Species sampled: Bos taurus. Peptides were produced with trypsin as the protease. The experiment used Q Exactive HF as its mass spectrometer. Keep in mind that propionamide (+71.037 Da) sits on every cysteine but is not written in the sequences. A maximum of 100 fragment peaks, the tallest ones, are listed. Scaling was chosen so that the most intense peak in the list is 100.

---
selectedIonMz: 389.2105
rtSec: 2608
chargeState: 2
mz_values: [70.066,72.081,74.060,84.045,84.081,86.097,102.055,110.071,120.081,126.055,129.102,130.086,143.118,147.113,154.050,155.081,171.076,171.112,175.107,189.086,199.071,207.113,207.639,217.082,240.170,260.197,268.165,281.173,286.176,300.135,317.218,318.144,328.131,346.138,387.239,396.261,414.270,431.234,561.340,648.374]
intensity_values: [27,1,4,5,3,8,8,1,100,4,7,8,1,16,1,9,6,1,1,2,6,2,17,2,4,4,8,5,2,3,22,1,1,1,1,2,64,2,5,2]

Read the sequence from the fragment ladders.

The precursor, m/z 389.2105 with charge state 2+, has neutral mass 776.406 Da.

Start at 19.018 (water plus a proton) and follow the y series from the C-terminus:
y1 147.113: +128.095 = K
y2 260.197: +113.084 = L/I
y3 317.218: +57.021 = G
y4 414.270: +97.052 = P
y5 561.340: +147.070 = F
y6 648.374: +87.034 = S
Gap between the last y ion and the whole peptide (MH+): 129.04 = E

The spectrum matches ESFPGIK, whose calculated mass is 776.407 Da. These steps cannot tell L from I.

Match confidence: 99%
Identified fragments: 147.113 = y1, 260.197 = y2, 317.218 = y3, 414.270 = y4, 207.639 = y4++, 561.340 = y5, 281.173 = y5++, 648.374 = y6, 217.082 = b2, 129.102 = y1-H2O, 130.086 = y1-NH3, 396.261 = y4-H2O, 199.071 = b2-H2O, 346.138 = b3-H2O, 102.055 = a1, 189.086 = a2, 143.118 = int(GI-CO), 155.081 = int(PG), 171.112 = int(GI), 268.165 = int(PGI), 70.066 = imm. P, 84.045 = imm. E-H2O, 84.081 = imm. K-NH3, 86.097 = imm. L/I, 120.081 = imm. F